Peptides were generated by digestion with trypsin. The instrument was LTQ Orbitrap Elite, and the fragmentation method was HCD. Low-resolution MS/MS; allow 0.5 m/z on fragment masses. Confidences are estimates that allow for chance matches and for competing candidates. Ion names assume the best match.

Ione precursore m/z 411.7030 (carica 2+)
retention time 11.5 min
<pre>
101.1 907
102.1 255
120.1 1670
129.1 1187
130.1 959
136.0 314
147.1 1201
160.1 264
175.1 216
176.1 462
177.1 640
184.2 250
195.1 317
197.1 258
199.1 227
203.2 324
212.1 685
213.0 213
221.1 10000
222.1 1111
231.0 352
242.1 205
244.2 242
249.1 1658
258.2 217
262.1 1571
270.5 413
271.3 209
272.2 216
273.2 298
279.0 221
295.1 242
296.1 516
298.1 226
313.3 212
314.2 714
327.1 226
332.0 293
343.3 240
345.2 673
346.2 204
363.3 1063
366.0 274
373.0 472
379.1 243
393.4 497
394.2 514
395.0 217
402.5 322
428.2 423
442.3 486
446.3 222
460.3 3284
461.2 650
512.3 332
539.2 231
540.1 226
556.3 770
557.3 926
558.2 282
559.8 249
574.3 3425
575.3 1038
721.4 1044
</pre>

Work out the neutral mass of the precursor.
(m/z − 1.00728) × 2 = 821.391 Da.

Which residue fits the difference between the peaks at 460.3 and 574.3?
Taking the difference yields 114.0, in agreement with asparagine (N), residue mass 114.0.

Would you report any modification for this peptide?
No modifications to list.

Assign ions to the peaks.
y1 147.1, y2 262.1, y4 460.3, y5 574.3, y6 721.4, b2 249.1, y1-H2O 129.1, y2-H2O 244.2, y5-H2O 556.3, y5-NH3 557.3, a2 221.1, y3 or b3 363.3, imm. F 120.1, y4 isotope 461.2, y5-NH3 isotope 558.2, y5 isotope 575.3

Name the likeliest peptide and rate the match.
{"TFNPTDK": "99%"}

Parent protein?
Elongation factor P (efp, B8I3C7, Ruminiclostridium cellulolyticum), residues 53 to 59.

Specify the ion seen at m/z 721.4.
The identity of the m/z 721.4 peak is y6: the last 6 residues (FNPTDK), charge 1+.